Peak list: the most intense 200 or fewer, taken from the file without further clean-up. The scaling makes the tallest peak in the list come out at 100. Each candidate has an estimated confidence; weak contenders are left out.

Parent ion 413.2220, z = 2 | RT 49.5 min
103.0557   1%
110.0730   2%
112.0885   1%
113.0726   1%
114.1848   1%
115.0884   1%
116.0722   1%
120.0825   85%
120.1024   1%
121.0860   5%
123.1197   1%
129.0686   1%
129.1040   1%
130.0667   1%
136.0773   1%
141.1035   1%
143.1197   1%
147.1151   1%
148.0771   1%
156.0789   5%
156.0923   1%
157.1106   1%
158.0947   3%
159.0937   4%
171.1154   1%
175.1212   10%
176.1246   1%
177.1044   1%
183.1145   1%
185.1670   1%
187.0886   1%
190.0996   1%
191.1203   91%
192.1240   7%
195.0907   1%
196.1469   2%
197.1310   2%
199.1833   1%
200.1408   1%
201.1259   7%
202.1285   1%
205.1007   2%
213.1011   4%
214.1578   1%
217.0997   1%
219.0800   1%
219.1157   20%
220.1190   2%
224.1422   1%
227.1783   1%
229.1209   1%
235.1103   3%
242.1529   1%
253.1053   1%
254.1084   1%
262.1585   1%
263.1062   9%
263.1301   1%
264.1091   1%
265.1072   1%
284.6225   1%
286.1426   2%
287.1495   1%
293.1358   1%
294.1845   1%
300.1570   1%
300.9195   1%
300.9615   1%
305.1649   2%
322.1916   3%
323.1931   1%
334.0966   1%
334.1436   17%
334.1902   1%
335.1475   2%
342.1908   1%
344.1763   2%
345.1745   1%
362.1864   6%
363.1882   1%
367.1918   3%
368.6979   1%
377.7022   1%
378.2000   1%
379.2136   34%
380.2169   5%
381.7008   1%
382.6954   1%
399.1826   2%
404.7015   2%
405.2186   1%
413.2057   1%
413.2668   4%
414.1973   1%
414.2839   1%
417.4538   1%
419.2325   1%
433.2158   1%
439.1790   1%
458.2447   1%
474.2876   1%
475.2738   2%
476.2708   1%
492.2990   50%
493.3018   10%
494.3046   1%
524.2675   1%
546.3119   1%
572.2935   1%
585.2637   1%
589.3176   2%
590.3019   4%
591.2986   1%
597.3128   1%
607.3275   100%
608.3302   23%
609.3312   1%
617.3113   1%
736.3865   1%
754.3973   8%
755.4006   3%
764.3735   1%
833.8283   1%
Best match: AFDIGFR (prob. 99%)
Molecular formula: C39H56N10O10
Calculated mass: 824.4181 Da
Error: +13.7 ppm
Intensity explained: 88%
Bonds covered: 6 of 6
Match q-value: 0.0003
Precursor neutral mass: 824.429 Da
Stretches of unproven order: none
Identified fragments: 175.1212 y1, 322.1916 y2, 379.2136 y3, 492.2990 y4, 607.3275 y5, 754.3973 y6, 377.7022 y6^2+, 219.1157 b2, 334.1436 b3, 157.1106 y1-18, 158.0947 y1-17, 305.1649 y2-17, 362.1864 y3-17, 474.2876 y4-18, 475.2738 y4-17, 589.3176 y5-18, 590.3019 y5-17, 736.3865 y6-18, 368.6979 y6-18^2+, 191.1203 a2, 143.1197 IG-28 internal, 171.1154 IG internal, 177.1044 GF-28 internal, 201.1259 DI-28 internal, 205.1007 GF internal, 229.1209 DI internal, 235.1103 FD-28 internal, 263.1062 FD internal, 286.1426 DIG internal, 433.2158 FDIG internal, 112.0885 immonium R-17, 120.0825 immonium F, 121.0860 immonium F 13C, 176.1246 y1 13C, 192.1240 a2 13C, 202.1285 DI-28 internal 13C, 220.1190 b2 13C, 264.1091 FD internal 13C, 323.1931 y2 13C, 335.1475 b3 13C, 363.1882 y3-17 13C, 378.2000 y6^2+ 13C, 380.2169 y3 13C, 493.3018 y4 13C, 494.3046 y4 13C2, 608.3302 y5 13C, 609.3312 y5 13C2, 755.4006 y6 13C

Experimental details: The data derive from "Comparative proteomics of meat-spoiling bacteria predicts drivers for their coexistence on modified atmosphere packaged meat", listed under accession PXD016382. Sample details: material: bacterial cells; medium: meat simulation medium; time: exponential growth phase. enzyme=trypsin. Acquisition details: instrument Q Exactive HF-X, fragmentation HCD.